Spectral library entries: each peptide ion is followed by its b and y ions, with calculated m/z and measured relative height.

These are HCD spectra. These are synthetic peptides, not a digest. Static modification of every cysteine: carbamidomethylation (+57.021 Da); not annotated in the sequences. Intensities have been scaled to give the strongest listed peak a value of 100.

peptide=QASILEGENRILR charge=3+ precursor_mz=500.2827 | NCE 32
175.119 11 y1
200.103 5 b2
288.203 2 y2
336.219 13 y5^2+
401.287 2 y3
429.251 35 y7^2+
493.773 52 y8^2+
550.315 100 y9^2+
606.857 17 y10^2+
650.373 68 y11^2+
685.891 15 y12^2+

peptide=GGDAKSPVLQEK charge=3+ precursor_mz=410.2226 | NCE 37
115.050 47 b2
147.113 28 y1
230.077 37 b3
258.624 2 b6^2+
259.153 9 y4^2+
276.155 58 y2
301.114 24 b4
307.151 12 b7^2+
357.213 5 y6^2+
404.214 28 y3
429.209 30 b5
516.241 87 b6
517.298 100 y4
613.294 13 b7
616.366 13 y5
712.362 7 b8
713.419 19 y6
800.451 14 y7
928.546 2 y8

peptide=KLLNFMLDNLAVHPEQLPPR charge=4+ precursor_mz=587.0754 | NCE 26
175.119 3 y1
272.172 1 y2
355.270 7 b3
369.224 19 y3
374.215 1 b6^2+
418.735 5 y7^2+
457.589 1 y12^3+
469.313 8 b4
482.309 3 y4
487.264 25 y8^2+
488.270 3 b8^2+
533.626 1 y14^3+
536.799 25 y9^2+
545.292 3 b9^2+
572.317 100 y10^2+
577.307 1 y15^3+
579.312 5 b15^3+
601.834 7 b10^2+
610.367 1 y5
616.382 80 b5
628.859 32 y11^2+
685.881 43 y12^2+
686.886 16 b12^2+
743.394 87 y13^2+
747.422 60 b6
799.936 55 y14^2+
836.462 49 y7
860.506 12 b7
865.456 5 y15^2+
932.493 3 b16^2+
973.521 13 y8
975.533 13 b8
1072.590 7 y9
1089.576 13 b9

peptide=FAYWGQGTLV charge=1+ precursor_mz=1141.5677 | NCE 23
382.176 11 b3
389.239 2 y4
517.298 30 y5
568.255 12 b4
574.320 64 y6
625.277 13 b5
753.336 62 b6
760.399 62 y7
810.357 25 b7
911.405 66 b8
923.462 43 y8
994.499 2 y9
1024.489 100 b9

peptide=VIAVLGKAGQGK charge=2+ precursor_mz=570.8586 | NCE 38
147.113 7 y1
204.134 13 y2
213.160 93 b2
284.197 100 b3
294.677 1 y6^2+
323.188 4 y7^2+
332.193 5 y3
379.730 18 y8^2+
383.265 12 b4
389.214 27 y4
429.264 10 y9^2+
460.251 42 y5
464.782 14 y10^2+
521.324 4 y11^2+
588.346 16 y6
645.368 82 y7
758.452 76 y8
857.520 22 y9
928.557 54 y10
1041.641 2 y11

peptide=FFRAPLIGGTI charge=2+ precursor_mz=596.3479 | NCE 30
132.102 26 y1
233.150 27 y2
290.171 3 y3
347.193 3 y4
366.713 5 b6^2+
423.255 5 b7^2+
451.245 14 b3
451.766 7 b8^2+
460.277 5 y5
480.277 11 b9^2+
522.282 13 b4
530.801 13 b10^2+
670.413 3 y7
732.419 59 b6
845.503 100 b7
897.552 8 y9
902.525 45 b8
959.546 56 b9
1060.594 22 b10